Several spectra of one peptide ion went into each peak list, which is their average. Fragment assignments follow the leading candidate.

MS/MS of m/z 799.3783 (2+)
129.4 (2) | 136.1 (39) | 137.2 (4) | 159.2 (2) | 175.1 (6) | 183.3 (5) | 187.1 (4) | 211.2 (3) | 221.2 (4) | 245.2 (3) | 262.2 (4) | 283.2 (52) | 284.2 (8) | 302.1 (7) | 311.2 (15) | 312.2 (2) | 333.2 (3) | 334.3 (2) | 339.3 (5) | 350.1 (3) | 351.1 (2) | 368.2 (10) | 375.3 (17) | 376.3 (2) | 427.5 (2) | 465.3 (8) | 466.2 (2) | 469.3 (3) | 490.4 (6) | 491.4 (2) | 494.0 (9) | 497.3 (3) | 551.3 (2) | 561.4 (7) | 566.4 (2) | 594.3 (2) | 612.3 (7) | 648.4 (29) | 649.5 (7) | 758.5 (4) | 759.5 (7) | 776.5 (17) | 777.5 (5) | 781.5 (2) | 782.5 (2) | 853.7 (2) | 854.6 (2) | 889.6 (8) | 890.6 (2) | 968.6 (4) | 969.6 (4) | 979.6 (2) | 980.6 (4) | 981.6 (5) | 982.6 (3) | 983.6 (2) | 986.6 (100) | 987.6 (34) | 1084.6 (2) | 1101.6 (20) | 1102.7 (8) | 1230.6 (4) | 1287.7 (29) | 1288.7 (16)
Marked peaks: imm(Y) at 136.1; y1 at 175.1; y2-NH3 at 245.2; y2 at 262.2; a2 at 283.2; b2 at 311.2; b3-H2O at 350.1; b3 at 368.2; y3 at 375.3; y3 M+1 at 376.3; a4 at 469.3; y4 at 490.4; y4 M+1 at 491.4; y9(2+) at 494.0; b4 at 497.3; y5 at 561.4; b5-H2O at 594.3; b5 at 612.3; y6 at 648.4; y6 M+1 at 649.5; y7-H2O at 758.5; y7-NH3 at 759.5; y7 at 776.5; y7 M+1 at 777.5; y8 at 889.6; y8 M+1 at 890.6; y9-H2O at 968.6; y9-NH3 at 969.6; y9 at 986.6; y9 M+1 at 987.6; y10-NH3 at 1084.6; y10 at 1101.6; y10 M+1 at 1102.7; y11 at 1230.6; y12 at 1287.7; y12 M+1 at 1288.7
Candidate: FYGEDPLQSADLSR (confidence 99%)
Modifications: none; Monoisotopic mass: 1596.7420 Da; Intensity explained: 84%; Bonds covered: 12 of 13; Order not shown by the fragments: F1-Y2

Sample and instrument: Sampled organism(s): Zea mays. The method of fragmentation was HCD. Fragment m/z values are accurate only to about 0.5.